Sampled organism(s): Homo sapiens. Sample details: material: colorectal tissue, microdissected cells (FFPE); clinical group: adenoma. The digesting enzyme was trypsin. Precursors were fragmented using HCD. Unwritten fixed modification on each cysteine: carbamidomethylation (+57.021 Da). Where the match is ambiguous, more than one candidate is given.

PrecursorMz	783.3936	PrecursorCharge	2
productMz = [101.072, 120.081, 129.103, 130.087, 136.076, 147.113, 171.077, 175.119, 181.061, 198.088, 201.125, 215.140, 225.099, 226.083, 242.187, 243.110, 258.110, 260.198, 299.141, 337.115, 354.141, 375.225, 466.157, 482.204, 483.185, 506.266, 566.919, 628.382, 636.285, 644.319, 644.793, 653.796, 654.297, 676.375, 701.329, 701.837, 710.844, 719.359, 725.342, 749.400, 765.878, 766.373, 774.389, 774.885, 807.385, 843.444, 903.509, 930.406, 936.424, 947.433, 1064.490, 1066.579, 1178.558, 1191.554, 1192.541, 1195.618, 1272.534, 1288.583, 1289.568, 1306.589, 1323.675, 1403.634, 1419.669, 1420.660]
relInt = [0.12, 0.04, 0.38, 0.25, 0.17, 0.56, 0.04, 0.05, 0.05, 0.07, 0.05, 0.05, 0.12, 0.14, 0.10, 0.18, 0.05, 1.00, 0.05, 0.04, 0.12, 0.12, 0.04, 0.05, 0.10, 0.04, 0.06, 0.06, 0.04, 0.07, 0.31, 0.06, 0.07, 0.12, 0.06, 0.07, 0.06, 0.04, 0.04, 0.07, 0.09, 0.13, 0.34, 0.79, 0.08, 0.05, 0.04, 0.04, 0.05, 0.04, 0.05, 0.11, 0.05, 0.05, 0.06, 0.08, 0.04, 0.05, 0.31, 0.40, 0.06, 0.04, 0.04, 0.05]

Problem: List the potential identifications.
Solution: QNQEYQRLMDIK, high

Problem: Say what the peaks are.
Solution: y1+ +K = 147.113; y2+ +I = 260.198; y3+ +D = 375.225; y4+ +M = 506.266; y7+ +QRL = 903.509; y8+ +Y = 1066.579; y9+ +E = 1195.618; y10+ +Q = 1323.675; y11++ +N = 719.359; b2+ +QN = 243.110; b7+ = 947.433; b9+ +LM = 1191.554; b10+ +D = 1306.589; b10++ = 653.796; b11+ +I = 1419.669; y1-H2O+ = 129.103; y1-NH3+ = 130.087; y2-H2O+ = 242.187; y11-NH3++ = 710.844; b2-H2O+ = 225.099; b2-NH3+ = 226.083; b3-NH3+ = 354.141; b4-H2O+ = 482.204; b4-NH3+ = 483.185; b7-NH3+ = 930.406; b10-H2O+ = 1288.583; b10-NH3+ = 1289.568; b10-H2O++ = 644.793; b11-H2O++ = 701.329; a1+ = 101.072; p-H2O++ = 774.389; p-NH3++ = 774.885; int QE = 258.110; immonium Y = 136.076; b10++ iso1 = 654.297; b11-H2O++ iso1 = 701.837

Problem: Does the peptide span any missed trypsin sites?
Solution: 1 missed, following R7.

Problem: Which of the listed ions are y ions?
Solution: y1, y2, y3, y4, y7, y8, y9, y10 and y11.

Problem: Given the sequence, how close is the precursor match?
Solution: We calculate m/z 783.3907, so the error is +3.7 ppm.

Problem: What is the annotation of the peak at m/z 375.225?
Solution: Ion: y3+. m/z: 375.225. Corresponds to the last 3 residues (DIK), charge 1+.